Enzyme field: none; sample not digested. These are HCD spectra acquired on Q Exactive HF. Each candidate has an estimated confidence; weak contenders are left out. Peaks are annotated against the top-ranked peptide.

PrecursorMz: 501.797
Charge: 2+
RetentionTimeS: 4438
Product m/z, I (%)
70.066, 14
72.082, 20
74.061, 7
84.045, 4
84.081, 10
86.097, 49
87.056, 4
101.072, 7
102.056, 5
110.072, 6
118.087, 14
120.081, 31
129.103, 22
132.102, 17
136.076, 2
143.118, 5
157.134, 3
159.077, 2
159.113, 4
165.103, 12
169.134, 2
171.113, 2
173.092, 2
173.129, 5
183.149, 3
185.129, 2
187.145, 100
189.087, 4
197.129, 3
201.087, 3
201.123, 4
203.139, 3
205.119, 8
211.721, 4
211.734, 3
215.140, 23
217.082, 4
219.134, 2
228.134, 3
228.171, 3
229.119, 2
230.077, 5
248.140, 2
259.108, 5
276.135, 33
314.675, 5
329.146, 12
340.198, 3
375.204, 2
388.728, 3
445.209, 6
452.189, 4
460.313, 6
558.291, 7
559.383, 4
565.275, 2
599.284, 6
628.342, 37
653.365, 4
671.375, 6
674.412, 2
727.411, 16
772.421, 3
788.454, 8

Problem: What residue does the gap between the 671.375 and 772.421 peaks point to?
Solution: A gap of 101.046 fits threonine (T), residue mass 101.048.

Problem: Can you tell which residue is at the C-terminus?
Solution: The residue is valine (V).

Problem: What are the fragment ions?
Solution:
y1	118.087
y4	460.313
y5	559.383
y6	674.412
y7	788.454
b2	215.140
b6	671.375
b7	772.421
b2-H2O	197.129
b6-H2O	653.365
a1	74.061
a2	187.145
internal LN	228.134
internal VK	228.171
internal ND	230.077
internal NDV	329.146
imm. V	72.082
imm. K-NH3	84.081
imm. L/I	86.097
imm. N	87.056

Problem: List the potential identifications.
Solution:
#1 TLNDVKTLV - 99%

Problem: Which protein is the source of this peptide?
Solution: Calcium uniporter protein, mitochondrial (MCU, Q8NE86), residues 175 to 183.

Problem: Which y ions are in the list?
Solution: y1, y4, y5, y6 and y7.

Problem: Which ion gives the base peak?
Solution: Ion: a2. m/z: 187.145. Corresponds to the first 2 residues (TL), charge 1+, minus CO.